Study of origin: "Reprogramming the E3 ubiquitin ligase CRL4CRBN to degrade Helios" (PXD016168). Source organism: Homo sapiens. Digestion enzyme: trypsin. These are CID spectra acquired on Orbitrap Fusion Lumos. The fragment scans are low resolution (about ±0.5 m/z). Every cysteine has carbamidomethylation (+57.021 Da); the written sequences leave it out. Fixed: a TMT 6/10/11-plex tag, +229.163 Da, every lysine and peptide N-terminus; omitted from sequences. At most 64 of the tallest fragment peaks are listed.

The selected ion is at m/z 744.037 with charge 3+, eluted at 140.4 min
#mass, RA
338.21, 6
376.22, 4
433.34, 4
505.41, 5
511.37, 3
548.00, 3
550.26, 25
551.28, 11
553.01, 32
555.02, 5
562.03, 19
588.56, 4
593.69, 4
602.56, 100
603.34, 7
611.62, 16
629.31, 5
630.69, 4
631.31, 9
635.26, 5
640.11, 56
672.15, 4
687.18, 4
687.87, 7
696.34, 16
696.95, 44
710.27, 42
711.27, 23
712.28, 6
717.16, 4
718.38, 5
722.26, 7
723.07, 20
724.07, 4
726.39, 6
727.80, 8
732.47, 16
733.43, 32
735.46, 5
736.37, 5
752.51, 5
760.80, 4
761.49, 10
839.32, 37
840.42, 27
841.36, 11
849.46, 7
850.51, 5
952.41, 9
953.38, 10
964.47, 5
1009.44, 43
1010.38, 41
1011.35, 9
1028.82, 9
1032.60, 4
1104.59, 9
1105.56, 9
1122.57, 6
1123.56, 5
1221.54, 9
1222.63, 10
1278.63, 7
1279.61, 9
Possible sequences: {"ELYTLDGTVGIECPDYR": "99%"}
Chemical formula: C95[13C]4H153N22[15N]O33S
Theoretical neutral mass: 2229.0826 Da
Matched intensity: 59%
From protein: FAST kinase domain-containing protein 5, mitochondrial (FASTKD5, Q7L8L6)
Protein's organism: Homo sapiens
Observed mass: 2229.089 Da
Peak identities: 338.21 -> y2, 505.41 -> y8++, 550.26 -> y4, 551.28 -> y4 isotope, 553.01 -> b8-H2O++, 562.03 -> b8++, 602.56 -> b9-H2O++, 611.62 -> b9++, 631.31 -> b10-H2O++ or b10-NH3++, 635.26 -> b3, 640.11 -> b10++, 696.34 -> b11++, 710.27 -> y5, 711.27 -> y5 isotope, 718.38 -> b4-H2O, 736.37 -> b4, 839.32 -> y6, 849.46 -> b5, 952.41 -> y7, 964.47 -> b6, 1009.44 -> y8, 1028.82 -> b16++, 1104.59 -> b8-H2O, 1122.57 -> b8, 1123.56 -> b8 isotope, 1221.54 -> b9, 1278.63 -> b10